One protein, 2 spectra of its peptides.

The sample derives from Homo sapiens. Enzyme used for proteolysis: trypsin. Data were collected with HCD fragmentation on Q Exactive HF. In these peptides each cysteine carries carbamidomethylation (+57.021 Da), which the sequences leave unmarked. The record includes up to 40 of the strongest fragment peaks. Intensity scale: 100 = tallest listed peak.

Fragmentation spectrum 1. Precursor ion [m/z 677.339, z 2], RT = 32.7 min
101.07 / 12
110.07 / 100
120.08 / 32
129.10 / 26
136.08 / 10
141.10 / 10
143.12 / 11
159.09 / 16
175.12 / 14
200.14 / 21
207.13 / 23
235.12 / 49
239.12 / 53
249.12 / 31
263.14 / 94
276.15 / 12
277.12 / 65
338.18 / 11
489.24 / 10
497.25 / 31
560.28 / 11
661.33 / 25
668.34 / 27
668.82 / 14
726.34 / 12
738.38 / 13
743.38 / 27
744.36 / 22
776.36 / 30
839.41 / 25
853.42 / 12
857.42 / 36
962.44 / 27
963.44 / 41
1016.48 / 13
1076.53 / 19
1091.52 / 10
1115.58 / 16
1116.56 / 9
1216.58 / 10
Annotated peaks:
263.14: y2
497.25: y4
738.38: y7
853.42: y8
1016.48: y9
1216.58: y11
239.12: b2
338.18: b3
857.42: b8
1091.52: b10
839.41: b8-H2O
668.34: parent-H2O^2
668.82: parent-NH3^2
207.13: internal-PH-CO
235.12: internal-PH
110.07: imm(H)
120.08: imm(F)
136.08: imm(Y)
Likeliest peptide: HTVYDGALPHPF - confident

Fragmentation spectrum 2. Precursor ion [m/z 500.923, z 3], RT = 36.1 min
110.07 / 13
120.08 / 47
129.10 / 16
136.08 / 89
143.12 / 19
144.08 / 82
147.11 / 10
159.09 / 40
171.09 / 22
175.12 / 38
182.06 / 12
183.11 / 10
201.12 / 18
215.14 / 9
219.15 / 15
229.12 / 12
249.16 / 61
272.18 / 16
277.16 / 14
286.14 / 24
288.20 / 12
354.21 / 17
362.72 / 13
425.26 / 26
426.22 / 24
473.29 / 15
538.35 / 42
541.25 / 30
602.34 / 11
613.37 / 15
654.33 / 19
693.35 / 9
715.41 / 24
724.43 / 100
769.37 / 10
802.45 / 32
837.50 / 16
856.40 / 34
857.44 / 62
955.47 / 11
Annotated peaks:
175.12: y1
426.22: y4
541.25: y5
654.33: y6
769.37: y7
856.40: y8
955.47: y9
229.12: b2
286.14: b3
201.12: a2
110.07: imm(H)
120.08: imm(F)
Likeliest peptide: LDGLFVSDLN[Deamidated]GGHR - confident

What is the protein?
Low-density lipoprotein receptor-related protein 2 (LRP2, P98164).